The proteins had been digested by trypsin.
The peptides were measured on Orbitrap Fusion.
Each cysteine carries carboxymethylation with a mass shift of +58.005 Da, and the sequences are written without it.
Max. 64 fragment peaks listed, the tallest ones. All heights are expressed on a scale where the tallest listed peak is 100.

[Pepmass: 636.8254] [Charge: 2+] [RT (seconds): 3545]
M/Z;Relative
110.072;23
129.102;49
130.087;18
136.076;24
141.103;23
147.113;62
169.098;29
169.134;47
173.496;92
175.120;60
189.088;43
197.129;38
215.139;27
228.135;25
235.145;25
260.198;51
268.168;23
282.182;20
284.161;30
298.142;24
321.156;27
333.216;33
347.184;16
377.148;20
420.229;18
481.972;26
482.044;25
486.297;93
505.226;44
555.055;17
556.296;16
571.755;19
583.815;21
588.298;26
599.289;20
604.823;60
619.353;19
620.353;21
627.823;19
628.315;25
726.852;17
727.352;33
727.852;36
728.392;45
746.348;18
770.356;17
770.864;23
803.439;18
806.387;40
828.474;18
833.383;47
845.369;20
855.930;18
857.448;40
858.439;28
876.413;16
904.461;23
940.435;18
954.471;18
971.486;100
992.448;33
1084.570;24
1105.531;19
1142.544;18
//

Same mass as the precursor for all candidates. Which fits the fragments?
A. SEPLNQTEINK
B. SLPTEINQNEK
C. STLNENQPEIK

Chosen: C (STLNENQPEIK). Matched ions (b and y): 2 for A, 1 for B and 8 for C.

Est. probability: 0.99
Annotation: y1 at 147.113; y2 at 260.198; y4 at 486.297; y6 at 728.392; y7 at 857.448; y8 at 971.486; y9 at 1084.570; b2 at 189.088; y1-H2O at 129.102; y1-NH3 at 130.087; y8-NH3 at 954.471; b3-H2O at 284.161; precursor-H2O^2 at 627.823; precursor-NH3^2 at 628.315